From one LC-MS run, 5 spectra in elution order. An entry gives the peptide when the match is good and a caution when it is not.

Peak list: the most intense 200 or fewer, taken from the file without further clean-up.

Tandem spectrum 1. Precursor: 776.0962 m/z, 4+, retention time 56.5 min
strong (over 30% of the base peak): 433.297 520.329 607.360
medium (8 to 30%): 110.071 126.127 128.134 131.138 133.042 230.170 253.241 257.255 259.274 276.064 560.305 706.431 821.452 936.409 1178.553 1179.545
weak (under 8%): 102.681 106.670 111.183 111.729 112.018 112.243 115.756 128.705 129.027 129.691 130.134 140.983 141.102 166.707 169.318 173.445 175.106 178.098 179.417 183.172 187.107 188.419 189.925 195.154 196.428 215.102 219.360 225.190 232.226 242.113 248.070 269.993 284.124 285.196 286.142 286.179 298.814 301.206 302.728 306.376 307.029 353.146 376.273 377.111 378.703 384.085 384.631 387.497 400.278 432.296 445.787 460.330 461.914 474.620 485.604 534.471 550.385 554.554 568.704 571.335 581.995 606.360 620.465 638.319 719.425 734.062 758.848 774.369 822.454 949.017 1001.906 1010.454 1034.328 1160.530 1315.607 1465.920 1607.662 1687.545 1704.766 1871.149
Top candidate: not identified

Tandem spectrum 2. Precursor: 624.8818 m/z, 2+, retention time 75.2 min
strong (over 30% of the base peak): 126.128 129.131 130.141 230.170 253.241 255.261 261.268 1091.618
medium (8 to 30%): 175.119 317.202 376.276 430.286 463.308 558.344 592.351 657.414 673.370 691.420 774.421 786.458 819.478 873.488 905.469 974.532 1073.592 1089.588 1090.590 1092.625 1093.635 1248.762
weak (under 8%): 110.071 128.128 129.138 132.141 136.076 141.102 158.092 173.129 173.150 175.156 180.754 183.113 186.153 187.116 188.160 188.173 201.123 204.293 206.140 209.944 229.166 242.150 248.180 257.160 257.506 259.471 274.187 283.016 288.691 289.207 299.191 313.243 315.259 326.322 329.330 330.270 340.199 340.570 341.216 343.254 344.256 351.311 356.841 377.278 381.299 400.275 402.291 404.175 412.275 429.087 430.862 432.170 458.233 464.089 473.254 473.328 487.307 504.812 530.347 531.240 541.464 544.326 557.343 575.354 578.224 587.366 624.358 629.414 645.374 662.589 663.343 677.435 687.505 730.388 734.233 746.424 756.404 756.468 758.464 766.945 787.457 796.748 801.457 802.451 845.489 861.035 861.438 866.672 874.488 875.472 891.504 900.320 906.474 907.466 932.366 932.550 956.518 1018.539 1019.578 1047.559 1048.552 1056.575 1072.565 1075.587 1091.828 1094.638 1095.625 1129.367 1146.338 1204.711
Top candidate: (+229.16)-SIQVESK(+229.16)
Certainty: probable
Intensity explained: 40%
Peaks accounted for: 376.28 y1, 463.31 y2, 592.35 y3, 691.42 y4, 819.48 y5, 317.20 b1, 430.29 b2, 558.34 b3, 657.41 b4, 786.46 b5, 873.49 b6, 802.45 y5-NH3, 412.28 b2-H2O, 289.21 a1, 402.29 a2, 530.35 a3, 629.41 a4, 758.46 a5, 845.49 a6, 1248.76 parent, 230.17 intact tag, 126.13 reporter, 128.13 reporter, 129.13 reporter, 129.14 reporter, 130.14 reporter, 377.28 y1 isotope, 787.46 b5 isotope, 874.49 b6 isotope

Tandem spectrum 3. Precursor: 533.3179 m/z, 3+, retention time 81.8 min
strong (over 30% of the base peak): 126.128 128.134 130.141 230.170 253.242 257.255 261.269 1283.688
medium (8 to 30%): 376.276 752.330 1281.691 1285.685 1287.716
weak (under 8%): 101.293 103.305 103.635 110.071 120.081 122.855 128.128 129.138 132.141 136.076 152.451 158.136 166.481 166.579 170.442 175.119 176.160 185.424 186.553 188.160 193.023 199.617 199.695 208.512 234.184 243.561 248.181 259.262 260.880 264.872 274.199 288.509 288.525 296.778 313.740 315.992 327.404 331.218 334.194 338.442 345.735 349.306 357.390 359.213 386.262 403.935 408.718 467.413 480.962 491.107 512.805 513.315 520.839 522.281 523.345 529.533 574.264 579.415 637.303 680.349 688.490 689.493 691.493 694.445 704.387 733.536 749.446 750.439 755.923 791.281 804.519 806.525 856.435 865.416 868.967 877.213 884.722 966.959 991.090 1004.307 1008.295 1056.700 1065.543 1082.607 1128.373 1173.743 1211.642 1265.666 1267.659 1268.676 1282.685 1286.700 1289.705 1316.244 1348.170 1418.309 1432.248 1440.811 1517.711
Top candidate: (+229.16)-EYDDLK(+229.16)K(+229.16)
Certainty: probable
Intensity explained: 36%
Peaks accounted for: 376.28 y1, 733.54 y2, 359.21 b1, 522.28 b2, 637.30 b3, 752.33 b4, 865.42 b5, 331.22 a1, 136.08 immonium Y, 230.17 intact tag, 126.13 reporter, 128.13 reporter, 128.13 reporter, 129.14 reporter, 130.14 reporter

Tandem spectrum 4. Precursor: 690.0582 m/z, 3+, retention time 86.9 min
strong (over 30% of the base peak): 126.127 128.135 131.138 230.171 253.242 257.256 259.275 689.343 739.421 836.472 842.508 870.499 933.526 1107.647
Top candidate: (+229.16)-RAVGQEPPAPPSEFK(+229.16)
Certainty: probable
Intensity explained: 56%
Peaks accounted for: 739.42 y4, 836.47 y5, 933.53 y6, 870.50 b6, 842.51 a6, 230.17 intact tag, 126.13 reporter, 128.14 reporter, 131.14 reporter

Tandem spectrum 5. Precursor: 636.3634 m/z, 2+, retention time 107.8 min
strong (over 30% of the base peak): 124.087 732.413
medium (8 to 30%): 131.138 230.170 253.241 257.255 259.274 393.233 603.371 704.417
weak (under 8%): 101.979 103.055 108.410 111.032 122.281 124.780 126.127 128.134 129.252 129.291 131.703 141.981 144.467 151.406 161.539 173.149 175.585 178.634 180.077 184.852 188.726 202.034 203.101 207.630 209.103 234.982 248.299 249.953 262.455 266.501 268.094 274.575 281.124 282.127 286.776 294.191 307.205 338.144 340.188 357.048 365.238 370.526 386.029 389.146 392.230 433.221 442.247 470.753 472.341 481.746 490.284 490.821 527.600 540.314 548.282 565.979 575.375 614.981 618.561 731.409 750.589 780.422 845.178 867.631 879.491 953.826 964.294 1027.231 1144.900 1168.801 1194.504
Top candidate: not identified

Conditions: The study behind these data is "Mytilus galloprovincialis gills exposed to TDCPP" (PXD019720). The sample derives from Mytilus galloprovincialis. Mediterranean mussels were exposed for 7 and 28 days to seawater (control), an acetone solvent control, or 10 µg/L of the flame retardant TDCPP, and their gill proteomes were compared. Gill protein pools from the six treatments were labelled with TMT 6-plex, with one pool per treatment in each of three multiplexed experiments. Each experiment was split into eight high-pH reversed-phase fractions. The sample: run type: fraction series; material: gills; mixed conditions: control, solvent control (acetone) and TDCPP 10 µg/L at 7 and 28 days; extract: high pH reversed-phase peptide fraction; fraction: fraction 4. Protein digestion was performed with trypsin. MS/MS acquired on LTQ Orbitrap Elite.